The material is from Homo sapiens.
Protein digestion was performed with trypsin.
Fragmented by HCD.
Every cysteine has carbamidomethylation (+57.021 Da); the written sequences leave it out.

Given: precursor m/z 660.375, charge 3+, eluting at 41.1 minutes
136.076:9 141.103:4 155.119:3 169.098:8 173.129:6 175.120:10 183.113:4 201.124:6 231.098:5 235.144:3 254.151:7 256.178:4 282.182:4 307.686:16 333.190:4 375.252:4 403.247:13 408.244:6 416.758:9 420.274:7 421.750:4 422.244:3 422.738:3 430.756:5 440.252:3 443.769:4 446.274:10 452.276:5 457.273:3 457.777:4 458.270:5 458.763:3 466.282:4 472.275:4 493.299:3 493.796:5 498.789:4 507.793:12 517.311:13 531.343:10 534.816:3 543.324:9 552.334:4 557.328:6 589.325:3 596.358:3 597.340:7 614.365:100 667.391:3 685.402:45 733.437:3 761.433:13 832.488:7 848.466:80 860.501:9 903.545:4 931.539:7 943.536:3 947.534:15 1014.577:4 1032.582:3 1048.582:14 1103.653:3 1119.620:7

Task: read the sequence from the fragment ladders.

The precursor is at m/z 660.375, its charge is 3+, and its neutral mass is 1978.103 Da.

Series: y; read from: C-terminus; start: water plus a proton (19.018):
y1 175.120: +156.102 = R
y3 333.190: +158.070 = possibly A + S, or G + T
y4 446.274: +113.084 = L/I
y5 517.311: +71.037 = A
y6 614.365: +97.054 = P
y7 685.402: +71.037 = A
y8 848.466: +163.064 = Y
y9 947.534: +99.068 = V
y10 1048.582: +101.048 = T
y11 1119.620: +71.038 = A
The whole peptide (MH+) lies 859.49 above the last y ion, matching a stretch that the mass alone does not identify

Beginning at a proton (1.007), read the b ions from the N-terminus:
b2 256.178: +255.171 = possibly R + V
b3 403.247: +147.069 = F
b4 531.343: +128.096 = K
b6 761.433: +230.090 = possibly E + T, or M + V
b7 860.501: +99.068 = V
b8 931.539: +71.038 = A
b9 1032.582: +101.043 = T

Sequence with mass gaps: <255.171>FK<230.090>VATVYAPAL<158.070>R. L is written for L/I.

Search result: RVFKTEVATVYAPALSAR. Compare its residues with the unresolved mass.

255.171: RV, 255.170 by calculation
230.090: TE, 230.090 by calculation
158.070: SA, 158.069 by calculation
Peptide mass: 1978.100 Da (calculated).

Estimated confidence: 0.99
Assignments:
136.076 imm Y
141.103 AP-CO internal
169.098 AP internal
173.129 TV-CO internal
175.120 y1
183.113 TV-H2O internal
201.124 TV internal
231.098 TE internal
256.178 b2
282.182 PAL internal
307.686 y6(2+)
333.190 y3
375.252 a3
403.247 b3
421.750 b7-H2O(2+)
422.244 b7-NH3(2+)
430.756 b7(2+)
440.252 PALSA internal
446.274 y4
457.273 b8-H2O(2+)
507.793 b9-H2O(2+)
517.311 y5
531.343 b4
557.328 b10-H2O(2+)
596.358 y6-H2O
597.340 y6-NH3
614.365 y6
667.391 y7-H2O
685.402 y7
733.437 a6
761.433 b6
848.466 y8
860.501 b7
903.545 a8
931.539 b8
947.534 y9
1014.577 b9-H2O
1032.582 b9
1048.582 y10
1119.620 y11